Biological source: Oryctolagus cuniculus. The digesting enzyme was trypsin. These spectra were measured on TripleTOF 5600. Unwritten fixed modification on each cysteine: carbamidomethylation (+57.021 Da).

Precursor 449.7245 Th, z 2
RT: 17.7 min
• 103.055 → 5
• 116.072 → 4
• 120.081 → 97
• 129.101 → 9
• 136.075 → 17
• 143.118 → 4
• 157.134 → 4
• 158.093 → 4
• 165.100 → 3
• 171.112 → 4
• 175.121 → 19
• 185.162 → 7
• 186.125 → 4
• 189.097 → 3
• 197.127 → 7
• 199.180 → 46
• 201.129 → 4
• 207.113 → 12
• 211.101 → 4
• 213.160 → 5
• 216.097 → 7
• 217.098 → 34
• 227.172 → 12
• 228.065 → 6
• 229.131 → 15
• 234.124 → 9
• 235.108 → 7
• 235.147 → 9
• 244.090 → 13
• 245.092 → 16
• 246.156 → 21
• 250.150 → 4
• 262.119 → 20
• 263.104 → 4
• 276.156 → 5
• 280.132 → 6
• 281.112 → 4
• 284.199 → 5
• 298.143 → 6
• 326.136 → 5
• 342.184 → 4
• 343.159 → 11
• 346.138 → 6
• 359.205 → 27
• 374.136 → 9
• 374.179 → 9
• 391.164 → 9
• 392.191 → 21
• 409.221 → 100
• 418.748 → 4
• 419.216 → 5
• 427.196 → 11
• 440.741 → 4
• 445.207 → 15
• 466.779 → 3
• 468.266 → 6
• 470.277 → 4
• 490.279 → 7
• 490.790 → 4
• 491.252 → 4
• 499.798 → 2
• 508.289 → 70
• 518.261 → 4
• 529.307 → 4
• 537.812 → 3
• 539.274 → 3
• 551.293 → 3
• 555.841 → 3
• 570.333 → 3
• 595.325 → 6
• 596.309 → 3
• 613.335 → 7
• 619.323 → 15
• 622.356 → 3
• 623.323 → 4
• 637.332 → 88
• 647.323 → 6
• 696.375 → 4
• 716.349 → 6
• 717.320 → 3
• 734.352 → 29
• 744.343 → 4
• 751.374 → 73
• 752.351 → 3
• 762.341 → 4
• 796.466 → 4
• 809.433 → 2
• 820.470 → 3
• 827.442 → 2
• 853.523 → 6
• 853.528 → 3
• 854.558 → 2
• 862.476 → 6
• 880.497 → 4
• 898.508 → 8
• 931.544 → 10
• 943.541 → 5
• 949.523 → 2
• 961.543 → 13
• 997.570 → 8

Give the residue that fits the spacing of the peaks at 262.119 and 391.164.
They sit 129.045 apart, and that matches glutamate (E) (residue mass 129.043).

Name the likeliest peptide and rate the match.
FNEVYAR
Confidence: almost certain

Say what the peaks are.
120.081 -> immonium F; 136.075 -> immonium Y; 158.093 -> y1-17; 175.121 -> y1; 207.113 -> internal-YA-28; 229.131 -> y2-17; 234.124 -> a2; 235.108 -> internal-YA; 245.092 -> b2-17; 246.156 -> y2; 262.119 -> b2; 343.159 -> internal-NEV; 374.136 -> b3-17; 391.164 -> b3; 392.191 -> y3-17; 409.221 -> y3; 490.279 -> y4-18; 508.289 -> y4; 619.323 -> y5-18; 637.332 -> y5; 734.352 -> y6-17; 751.374 -> y6

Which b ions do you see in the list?
b2 and b3.